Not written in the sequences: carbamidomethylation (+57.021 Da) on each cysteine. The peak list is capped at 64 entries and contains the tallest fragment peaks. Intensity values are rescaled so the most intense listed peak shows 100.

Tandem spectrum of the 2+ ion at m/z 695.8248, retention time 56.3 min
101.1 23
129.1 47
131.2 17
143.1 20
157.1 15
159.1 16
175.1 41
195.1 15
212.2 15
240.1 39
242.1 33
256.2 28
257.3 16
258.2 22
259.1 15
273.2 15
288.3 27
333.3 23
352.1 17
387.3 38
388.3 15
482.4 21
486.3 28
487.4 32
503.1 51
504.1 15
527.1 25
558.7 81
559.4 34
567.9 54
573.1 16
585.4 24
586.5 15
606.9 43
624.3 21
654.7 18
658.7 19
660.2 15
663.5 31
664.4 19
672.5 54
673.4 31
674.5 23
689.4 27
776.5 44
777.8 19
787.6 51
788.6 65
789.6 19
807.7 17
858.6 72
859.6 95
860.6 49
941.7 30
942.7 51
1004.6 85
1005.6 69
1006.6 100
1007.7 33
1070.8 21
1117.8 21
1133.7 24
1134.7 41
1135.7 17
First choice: EQEPMSWGLSAR
Assignment confidence: secure
PTMs: none | Molecular formula: C59H91N17O20S | Monoisotopic mass: 1389.6347 Da | Share of listed intensity explained: 25% | Protein: Uncharacterized protein (TGME49_234250, S8ETW5) | Taxon: Toxoplasma gondii | Order not shown by the fragments: E1-Q2, P4-M5, W7-L9, S10-A11
What each peak is:
101.1 23 unknown
129.1 47 unknown
131.2 17 unknown
143.1 20 unknown
157.1 15 y1-H2O
159.1 16 imm(W)
175.1 41 y1
195.1 15 unknown
212.2 15 unknown
240.1 39 b2-H2O
242.1 33 unknown
256.2 28 unknown
257.3 16 unknown
258.2 22 b2
259.1 15 unknown
273.2 15 unknown
288.3 27 unknown
333.3 23 y3
352.1 17 unknown
387.3 38 b3
388.3 15 unknown
482.4 21 unknown
486.3 28 y5-NH3
487.4 32 unknown
503.1 51 y9^2 or y5
504.1 15 unknown
527.1 25 unknown
558.7 81 unknown
559.4 34 unknown
567.9 54 unknown
573.1 16 unknown
585.4 24 unknown
586.5 15 unknown
606.9 43 unknown
624.3 21 unknown
654.7 18 unknown
658.7 19 unknown
660.2 15 unknown
663.5 31 unknown
664.4 19 unknown
672.5 54 unknown
673.4 31 unknown
674.5 23 unknown
689.4 27 y6
776.5 44 y7
777.8 19 unknown
787.6 51 unknown
788.6 65 unknown
789.6 19 unknown
807.7 17 unknown
858.6 72 unknown
859.6 95 unknown
860.6 49 unknown
941.7 30 unknown
942.7 51 unknown
1004.6 85 y9
1005.6 69 y9 isotope
1006.6 100 unknown
1007.7 33 unknown
1070.8 21 unknown
1117.8 21 unknown
1133.7 24 y10
1134.7 41 unknown
1135.7 17 unknown

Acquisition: The material is from Toxoplasma gondii. The digesting enzyme was trypsin. Instrument of acquisition: Orbitrap Eclipse. Fragment m/z values are accurate only to about 0.5.